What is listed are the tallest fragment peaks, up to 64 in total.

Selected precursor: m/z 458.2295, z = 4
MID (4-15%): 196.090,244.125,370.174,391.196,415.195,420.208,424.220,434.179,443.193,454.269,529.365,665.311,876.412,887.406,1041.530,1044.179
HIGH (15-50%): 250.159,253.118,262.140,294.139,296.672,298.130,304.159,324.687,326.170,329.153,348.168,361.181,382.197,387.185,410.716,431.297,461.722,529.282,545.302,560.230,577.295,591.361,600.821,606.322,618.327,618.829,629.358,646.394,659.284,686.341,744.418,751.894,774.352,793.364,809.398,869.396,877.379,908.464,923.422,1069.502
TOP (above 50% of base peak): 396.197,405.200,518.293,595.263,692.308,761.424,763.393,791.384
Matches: {"DGHREPVMFDKITER": "99%"}
Elemental formula: C78H124N24O25S | Precursor mass error: -0.1 ppm | Bond coverage: 8 of 14
Annotation: b5(2+) = 298.130 | y2 = 304.159 | b7-18(2+) = 387.185 | b7(2+) = 396.197 | b8(2+) = 461.722 | y4 = 518.293 | b5 = 595.263 | y10(2+) = 618.327 | y5-17 = 629.358 | y5 = 646.394 | b6 = 692.308 | y12-18(2+) = 751.894 | y6 = 761.424 | a7 = 763.393 | b7-17 = 774.352 | b7 = 791.384 | b9 = 1069.502

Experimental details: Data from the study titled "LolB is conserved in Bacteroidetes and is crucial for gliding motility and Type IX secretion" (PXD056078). The sample material stems from Flavobacterium johnsoniae. Proteolysis: trypsin. The instrument in this experiment was timsTOF Pro.